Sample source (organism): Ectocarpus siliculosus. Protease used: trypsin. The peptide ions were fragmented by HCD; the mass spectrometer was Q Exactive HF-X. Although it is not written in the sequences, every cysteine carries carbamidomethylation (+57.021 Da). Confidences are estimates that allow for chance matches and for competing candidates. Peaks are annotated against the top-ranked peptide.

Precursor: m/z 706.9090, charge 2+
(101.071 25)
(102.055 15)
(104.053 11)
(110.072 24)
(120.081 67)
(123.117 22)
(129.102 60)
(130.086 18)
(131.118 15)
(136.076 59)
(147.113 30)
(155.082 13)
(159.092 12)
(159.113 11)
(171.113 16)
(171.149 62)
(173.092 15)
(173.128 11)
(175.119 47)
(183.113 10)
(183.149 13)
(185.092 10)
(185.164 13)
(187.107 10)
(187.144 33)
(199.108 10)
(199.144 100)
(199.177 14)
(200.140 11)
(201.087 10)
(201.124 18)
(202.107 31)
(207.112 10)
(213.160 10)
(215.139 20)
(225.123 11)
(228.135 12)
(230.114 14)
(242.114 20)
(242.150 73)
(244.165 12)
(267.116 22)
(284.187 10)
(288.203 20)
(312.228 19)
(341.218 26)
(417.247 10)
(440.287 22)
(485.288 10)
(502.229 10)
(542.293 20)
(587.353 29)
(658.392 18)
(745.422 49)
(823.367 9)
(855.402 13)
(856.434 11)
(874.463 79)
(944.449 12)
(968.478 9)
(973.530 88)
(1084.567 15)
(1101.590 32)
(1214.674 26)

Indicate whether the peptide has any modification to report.
No, none.

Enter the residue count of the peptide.
13 amino acid residues.

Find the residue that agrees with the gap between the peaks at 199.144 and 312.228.
The observed gap, 113.084, agrees with the residue mass of leucine or isoleucine (L/I), 113.084.

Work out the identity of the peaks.
175.12,y1 +R
288.20,y2 +L
417.25,y3 +E
587.35,y5 +GI
658.39,y6 +A
745.42,y7 +S
874.46,y8 +E
973.53,y9 +V
1101.59,y10 +Q
1214.67,y11 +L
199.14,b2 +VV
312.23,b3 +L
440.29,b4 +Q
1084.57,y10-NH3
542.29,y10-H2O²⁺
171.15,a2
171.11,int(GI)
185.16,int(VL-CO)
200.14,int(QV-CO)
213.16,int(VL)
228.14,int(QV)
242.15,int(LQ)
341.22,int(VLQ)
101.07,Q immonium
102.06,E immonium

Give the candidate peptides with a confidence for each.
VVLQVESAGIELR, probability 0.99